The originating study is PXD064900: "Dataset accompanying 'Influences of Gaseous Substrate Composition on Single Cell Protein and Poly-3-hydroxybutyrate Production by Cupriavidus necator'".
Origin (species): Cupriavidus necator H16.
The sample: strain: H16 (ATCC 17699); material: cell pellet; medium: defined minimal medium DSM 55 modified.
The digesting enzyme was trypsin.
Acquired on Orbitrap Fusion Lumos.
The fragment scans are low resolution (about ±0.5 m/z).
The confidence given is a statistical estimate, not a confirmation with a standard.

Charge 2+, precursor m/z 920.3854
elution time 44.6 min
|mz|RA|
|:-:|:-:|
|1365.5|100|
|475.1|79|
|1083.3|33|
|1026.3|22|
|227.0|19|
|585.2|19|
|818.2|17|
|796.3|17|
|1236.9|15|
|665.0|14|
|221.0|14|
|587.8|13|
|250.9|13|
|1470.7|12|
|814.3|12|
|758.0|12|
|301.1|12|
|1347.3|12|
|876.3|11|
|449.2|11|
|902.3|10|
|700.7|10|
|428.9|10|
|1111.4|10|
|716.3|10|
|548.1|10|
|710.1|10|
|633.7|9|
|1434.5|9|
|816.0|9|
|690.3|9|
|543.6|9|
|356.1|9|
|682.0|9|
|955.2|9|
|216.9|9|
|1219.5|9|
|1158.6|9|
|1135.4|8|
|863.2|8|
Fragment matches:
y4 475.1
y8 814.3
b9 818.2
b10 955.2
b11 1026.3
b12 1083.3
b15 1365.5
y5-H2O 585.2
a16 1434.5
b17²⁺ or y8-H2O 796.3
Best hit: SDTDAGEAAHAGPGQPEET, 0.90
Monoisotopic mass: 1838.7555 Da; Precursor error: +0.4 ppm; Matched intensity: 49%; Bond coverage: 5 of 18; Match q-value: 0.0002; Source protein: Poly(A) polymerase I (pcnB, Q0K765)